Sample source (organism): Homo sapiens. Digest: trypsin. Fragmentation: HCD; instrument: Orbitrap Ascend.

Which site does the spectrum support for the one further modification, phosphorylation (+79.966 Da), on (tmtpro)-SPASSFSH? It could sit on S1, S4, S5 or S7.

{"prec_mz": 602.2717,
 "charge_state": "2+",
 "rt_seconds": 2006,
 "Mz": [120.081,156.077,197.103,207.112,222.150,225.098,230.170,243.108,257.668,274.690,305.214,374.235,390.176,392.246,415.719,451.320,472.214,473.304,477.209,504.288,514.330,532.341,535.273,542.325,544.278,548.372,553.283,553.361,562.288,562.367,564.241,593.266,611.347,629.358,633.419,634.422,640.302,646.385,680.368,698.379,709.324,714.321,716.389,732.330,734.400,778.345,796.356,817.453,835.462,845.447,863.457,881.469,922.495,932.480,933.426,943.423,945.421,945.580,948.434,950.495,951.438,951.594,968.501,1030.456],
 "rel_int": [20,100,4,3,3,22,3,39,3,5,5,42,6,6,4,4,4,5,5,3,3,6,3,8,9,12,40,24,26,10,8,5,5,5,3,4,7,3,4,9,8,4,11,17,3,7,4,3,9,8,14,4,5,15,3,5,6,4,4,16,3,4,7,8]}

The assignment to S1 agrees with y5 at 564.241, b3 at 640.302 and y7 at 732.330, while the assignment to S4 does not. For y5 at 564.241, b3 at 640.302 and y7 at 732.330, S1 gives a match and placement on S5 gives none. Ion evidence (y2 at 243.108, y5 at 564.241 and y7 at 732.330) fits S1, not S7. (tmtpro)-S(ph)PASSFSH, modified at S1.

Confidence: 0.99
Marked peaks: 120.08 = immonium F | 156.08 = y1 | 225.10 = y2-H2O | 243.11 = y2 | 305.21 = tag ion | 390.18 = y3 | 472.21 = b1 | 477.21 = y4 | 542.33 = b3-H3PO4 | 553.28 = parent-H3PO4²⁺ | 564.24 = y5 | 593.27 = parent-H2O²⁺ | 629.36 = b4-H3PO4 | 640.30 = b3 | 709.32 = b4-H2O | 714.32 = y7-H2O | 716.39 = b5-H3PO4 | 732.33 = y7 | 796.36 = b5-H2O | 863.46 = b6-H3PO4 | 943.42 = b6-H2O | 950.50 = b7-H3PO4 | 1030.46 = b7-H2O